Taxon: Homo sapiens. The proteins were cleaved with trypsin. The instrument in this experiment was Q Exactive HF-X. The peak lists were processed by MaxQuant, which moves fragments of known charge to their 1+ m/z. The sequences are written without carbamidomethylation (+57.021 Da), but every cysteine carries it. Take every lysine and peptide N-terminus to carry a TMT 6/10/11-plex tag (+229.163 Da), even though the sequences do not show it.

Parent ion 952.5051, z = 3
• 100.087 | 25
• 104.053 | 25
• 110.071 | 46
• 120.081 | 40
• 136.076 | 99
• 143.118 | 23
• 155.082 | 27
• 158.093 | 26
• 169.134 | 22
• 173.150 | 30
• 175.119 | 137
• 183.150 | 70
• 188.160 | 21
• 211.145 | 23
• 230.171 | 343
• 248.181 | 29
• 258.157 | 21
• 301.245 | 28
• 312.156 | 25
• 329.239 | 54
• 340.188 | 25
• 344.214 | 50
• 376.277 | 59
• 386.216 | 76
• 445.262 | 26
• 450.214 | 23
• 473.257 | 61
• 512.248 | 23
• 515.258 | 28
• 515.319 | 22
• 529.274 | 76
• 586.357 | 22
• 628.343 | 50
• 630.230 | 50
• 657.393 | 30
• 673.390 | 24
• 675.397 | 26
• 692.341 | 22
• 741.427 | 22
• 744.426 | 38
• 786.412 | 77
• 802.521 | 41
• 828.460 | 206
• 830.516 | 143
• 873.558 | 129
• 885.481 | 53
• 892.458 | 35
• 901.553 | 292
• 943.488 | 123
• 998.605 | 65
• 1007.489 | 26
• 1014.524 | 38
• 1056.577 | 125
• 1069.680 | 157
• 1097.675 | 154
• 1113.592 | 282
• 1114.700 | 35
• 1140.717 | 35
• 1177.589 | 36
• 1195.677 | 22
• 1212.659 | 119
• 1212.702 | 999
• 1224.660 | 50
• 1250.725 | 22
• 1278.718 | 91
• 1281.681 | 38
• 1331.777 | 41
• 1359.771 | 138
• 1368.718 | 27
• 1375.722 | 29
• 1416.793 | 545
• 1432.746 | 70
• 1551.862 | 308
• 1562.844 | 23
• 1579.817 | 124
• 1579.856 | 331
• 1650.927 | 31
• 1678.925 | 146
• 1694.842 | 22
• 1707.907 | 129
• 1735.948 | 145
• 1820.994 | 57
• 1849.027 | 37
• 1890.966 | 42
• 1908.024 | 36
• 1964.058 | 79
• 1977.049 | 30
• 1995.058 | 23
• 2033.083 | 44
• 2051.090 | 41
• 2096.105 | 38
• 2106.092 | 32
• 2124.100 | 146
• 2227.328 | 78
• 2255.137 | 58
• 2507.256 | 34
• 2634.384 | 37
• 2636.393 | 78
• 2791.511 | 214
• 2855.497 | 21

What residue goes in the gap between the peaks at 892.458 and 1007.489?
The distance between the peaks is 115.031, which fits the residue mass of aspartate (D), 115.027.

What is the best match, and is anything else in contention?
NEKAPVDFGYVGIDSILEQM[+15.9949]R
Certainty: 0.99

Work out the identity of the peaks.
175.12 (y1), 450.21 (y3), 692.34 (y5), 892.46 (y7), 1007.49 (y8), 1177.59 (y10), 344.21 (b1), 473.26 (b2), 830.52 (b3), 901.55 (b4), 998.61 (b5), 1097.68 (b6), 1212.70 (b7), 1359.77 (b8), 1416.79 (b9), 1579.86 (b10), 1678.93 (b11), 1735.95 (b12), 1849.03 (b13), 1964.06 (b14), 2051.09 (b15), 158.09 (y1-17), 258.16 (y2-64), 386.22 (y3-64), 515.26 (y4-64), 628.34 (y5-64), 741.43 (y6-64), 828.46 (y7-64), 943.49 (y8-64), 1056.58 (y9-64), 1113.59 (y10-64), 1212.66 (y11-64), 1375.72 (y12-64), 1432.75 (y13-64), 1579.82 (y14-64), 1694.84 (y15-64), 1890.97 (y17-64), 1195.68 (b7-17), 2033.08 (b15-18), 445.26 (a2), 802.52 (a3), 873.56 (a4), 1069.68 (a6), 1331.78 (a8), 1551.86 (a10), 1650.93 (a11), 2855.50 (parent), 312.16 (internal-PVD), 104.05 (imm M), 120.08 (imm F), 136.08 (imm Y), 230.17 (cleaved tag)

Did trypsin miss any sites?
The chain stayed uncut after K3, which makes 1.

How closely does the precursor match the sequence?
Referenced to the computed m/z of 952.5053, the error is -0.2 ppm.